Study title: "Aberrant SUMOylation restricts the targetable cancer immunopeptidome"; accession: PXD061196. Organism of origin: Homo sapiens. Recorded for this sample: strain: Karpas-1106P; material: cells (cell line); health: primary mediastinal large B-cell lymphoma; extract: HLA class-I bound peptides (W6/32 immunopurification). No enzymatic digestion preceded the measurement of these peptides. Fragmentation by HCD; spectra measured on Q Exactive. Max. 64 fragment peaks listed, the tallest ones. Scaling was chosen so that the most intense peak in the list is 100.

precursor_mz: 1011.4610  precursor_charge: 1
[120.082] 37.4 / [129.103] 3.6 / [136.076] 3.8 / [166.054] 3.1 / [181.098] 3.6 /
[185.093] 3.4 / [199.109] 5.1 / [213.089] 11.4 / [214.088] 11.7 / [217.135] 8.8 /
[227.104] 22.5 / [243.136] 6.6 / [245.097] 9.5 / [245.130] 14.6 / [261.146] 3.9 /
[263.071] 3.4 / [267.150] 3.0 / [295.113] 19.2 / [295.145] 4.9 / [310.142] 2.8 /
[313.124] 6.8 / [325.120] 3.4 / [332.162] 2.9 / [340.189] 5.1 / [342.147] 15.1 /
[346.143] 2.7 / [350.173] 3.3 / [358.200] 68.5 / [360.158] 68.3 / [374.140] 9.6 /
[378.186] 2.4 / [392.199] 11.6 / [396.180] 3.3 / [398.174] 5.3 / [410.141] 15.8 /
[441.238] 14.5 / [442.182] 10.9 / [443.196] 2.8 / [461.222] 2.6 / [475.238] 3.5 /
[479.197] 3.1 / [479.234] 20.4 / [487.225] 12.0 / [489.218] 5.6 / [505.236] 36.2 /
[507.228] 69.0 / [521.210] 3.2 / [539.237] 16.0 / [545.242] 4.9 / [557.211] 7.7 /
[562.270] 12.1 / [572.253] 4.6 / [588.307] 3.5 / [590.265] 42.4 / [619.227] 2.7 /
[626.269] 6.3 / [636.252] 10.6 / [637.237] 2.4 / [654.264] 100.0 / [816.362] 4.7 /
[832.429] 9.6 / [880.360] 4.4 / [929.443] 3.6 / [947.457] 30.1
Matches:
* DPFFM(ox)PEI, probability 99%
Matched intensity: 84% | Protein: Zinc finger CCCH-type antiviral protein 1 (ZC3HAV1, Q7Z2W4) | Protein's organism: Homo sapiens | Order taken from the database: D1-P2
Fragment annotation: 120.082: F immonium, 185.093: a2, 199.109: int PE-CO, 213.089: b2, 217.135: int PF-CO, 227.104: int PE, 243.136: y2-H2O, 245.097: int M(ox)P, 245.130: int PF, 261.146: y2, 267.150: int FF-CO, 295.113: int FM(ox), 295.145: int FF, 332.162: a3, 340.189: y3-H2O, 358.200: y3, 360.158: b3, 374.140: int M(ox)PE, 392.199: int PFF, 441.238: y4-CH4SO, 442.182: int FFM(ox), 479.234: a4, 487.225: y4-H2O, 489.218: b4-H2O, 505.236: y4, 507.228: b4, 521.210: int FM(ox)PE, 539.237: int PFFM(ox), 588.307: y5-CH4SO, 590.265: b5-CH4SO, 626.269: a5, 636.252: b5-H2O, 654.264: b5, 816.362: b7-CH4SO, 832.429: y7-CH4SO, 880.360: b7, 947.457: precursor-CH4SO